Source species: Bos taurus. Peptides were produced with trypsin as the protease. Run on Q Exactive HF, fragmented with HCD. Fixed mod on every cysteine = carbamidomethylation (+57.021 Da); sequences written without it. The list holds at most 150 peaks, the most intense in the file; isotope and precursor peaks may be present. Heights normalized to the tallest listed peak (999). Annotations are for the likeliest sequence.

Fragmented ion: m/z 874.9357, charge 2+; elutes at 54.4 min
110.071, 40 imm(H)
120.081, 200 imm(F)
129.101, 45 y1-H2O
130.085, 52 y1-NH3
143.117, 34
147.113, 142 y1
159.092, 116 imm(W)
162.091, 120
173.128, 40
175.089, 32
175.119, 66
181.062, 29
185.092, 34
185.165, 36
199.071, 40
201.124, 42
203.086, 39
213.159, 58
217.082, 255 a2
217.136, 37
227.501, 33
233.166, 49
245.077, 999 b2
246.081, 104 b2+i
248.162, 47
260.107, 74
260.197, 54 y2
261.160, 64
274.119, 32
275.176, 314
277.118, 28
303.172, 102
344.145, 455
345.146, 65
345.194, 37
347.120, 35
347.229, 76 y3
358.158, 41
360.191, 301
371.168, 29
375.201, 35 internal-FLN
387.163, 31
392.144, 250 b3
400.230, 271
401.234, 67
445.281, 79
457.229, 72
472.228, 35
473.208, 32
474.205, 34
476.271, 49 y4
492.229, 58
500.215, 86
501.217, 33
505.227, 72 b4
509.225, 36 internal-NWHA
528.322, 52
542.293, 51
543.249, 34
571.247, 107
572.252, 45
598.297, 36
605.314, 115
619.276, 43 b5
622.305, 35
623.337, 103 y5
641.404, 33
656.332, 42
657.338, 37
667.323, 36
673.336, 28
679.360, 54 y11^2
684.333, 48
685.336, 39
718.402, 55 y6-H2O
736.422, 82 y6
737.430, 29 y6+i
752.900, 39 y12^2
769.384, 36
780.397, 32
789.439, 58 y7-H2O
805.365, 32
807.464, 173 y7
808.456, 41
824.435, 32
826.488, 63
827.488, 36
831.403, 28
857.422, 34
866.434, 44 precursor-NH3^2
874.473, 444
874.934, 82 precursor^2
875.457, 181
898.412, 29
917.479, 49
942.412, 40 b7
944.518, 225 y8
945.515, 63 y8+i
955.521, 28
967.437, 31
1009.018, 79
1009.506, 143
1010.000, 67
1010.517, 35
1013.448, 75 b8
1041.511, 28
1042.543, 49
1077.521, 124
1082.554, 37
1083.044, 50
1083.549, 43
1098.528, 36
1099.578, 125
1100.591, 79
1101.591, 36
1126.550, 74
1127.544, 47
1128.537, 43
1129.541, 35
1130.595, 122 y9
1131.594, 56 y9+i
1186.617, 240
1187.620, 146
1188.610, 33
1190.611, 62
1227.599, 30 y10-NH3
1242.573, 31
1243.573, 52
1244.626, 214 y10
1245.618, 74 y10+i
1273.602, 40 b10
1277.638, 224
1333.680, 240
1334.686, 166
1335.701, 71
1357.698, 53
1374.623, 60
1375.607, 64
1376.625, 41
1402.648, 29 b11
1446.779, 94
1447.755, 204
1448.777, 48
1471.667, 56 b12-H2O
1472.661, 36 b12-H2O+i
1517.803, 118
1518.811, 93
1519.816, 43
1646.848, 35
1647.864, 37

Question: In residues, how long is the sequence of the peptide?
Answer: It contains 14 residues.

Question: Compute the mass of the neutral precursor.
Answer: In daltons, 1747.857, from (m/z − 1.00728) × 2.

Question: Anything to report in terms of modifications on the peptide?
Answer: None to report.

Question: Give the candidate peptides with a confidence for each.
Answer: DEFLNWHALFESIK
Probability correct: 99%

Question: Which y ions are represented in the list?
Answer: y1, y2, y3, y4, y5, y6, y7, y8, y9, y10, y11 and y12.